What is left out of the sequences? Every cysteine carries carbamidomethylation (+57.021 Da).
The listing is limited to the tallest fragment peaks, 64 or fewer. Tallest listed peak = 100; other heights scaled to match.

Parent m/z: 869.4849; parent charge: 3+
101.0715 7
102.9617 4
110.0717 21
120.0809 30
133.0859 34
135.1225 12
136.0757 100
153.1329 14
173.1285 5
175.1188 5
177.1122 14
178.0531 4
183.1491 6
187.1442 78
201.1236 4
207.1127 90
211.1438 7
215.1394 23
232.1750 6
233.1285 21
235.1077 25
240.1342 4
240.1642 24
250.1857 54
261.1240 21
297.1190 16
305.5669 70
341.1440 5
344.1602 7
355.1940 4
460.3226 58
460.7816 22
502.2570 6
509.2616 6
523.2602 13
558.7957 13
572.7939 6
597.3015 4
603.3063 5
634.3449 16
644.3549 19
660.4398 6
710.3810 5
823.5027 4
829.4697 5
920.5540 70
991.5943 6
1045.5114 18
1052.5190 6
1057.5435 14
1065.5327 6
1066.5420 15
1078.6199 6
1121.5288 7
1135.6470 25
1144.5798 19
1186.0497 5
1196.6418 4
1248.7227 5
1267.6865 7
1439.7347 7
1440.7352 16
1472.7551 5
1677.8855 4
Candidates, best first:
#1 TIPYSDK(+6)LFGMVLGSAPYTVPLPK(+6) (90%)
Formula: C111[13C]12H192N26O33S; Monoisotopic mass: 2605.4268 Da; Mass error: +2.3 ppm; Explained intensity: 52%; Precursor neutral mass: 2605.433 Da; Order taken from the database: T1-I2, P3-V12, T19-V20, P21-L22
Ions assigned: 153.1329 (y1) | 250.1857 (y2) | 460.3226 (y4) | 660.4398 (y6) | 823.5027 (y7) | 920.5540 (y8) | 460.7816 (y8^2) | 991.5943 (y9) | 1078.6199 (y10) | 1135.6470 (y11) | 1248.7227 (y12) | 215.1394 (b2) | 135.1225 (y1-H2O) | 232.1750 (y2-H2O) | 187.1442 (a2) | 173.1285 (int(TV-CO)) | 183.1491 (int(IP-CO)) | 201.1236 (int(TV)) | 211.1438 (int(IP)) | 233.1285 (int(PY-CO)) | 261.1240 (int(PY)) | 597.3015 (int(PYSDK(+6))) | 710.3810 (int(PYSDK(+6)L)) | 120.0809 (immonium F) | 136.0757 (immonium Y)

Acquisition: The origin of the sample is Mus musculus. Recorded for this sample: treatment: pulsed SILAC heavy lysine diet. Proteins were cut into peptides with trypsin. Fragmentation mode: HCD.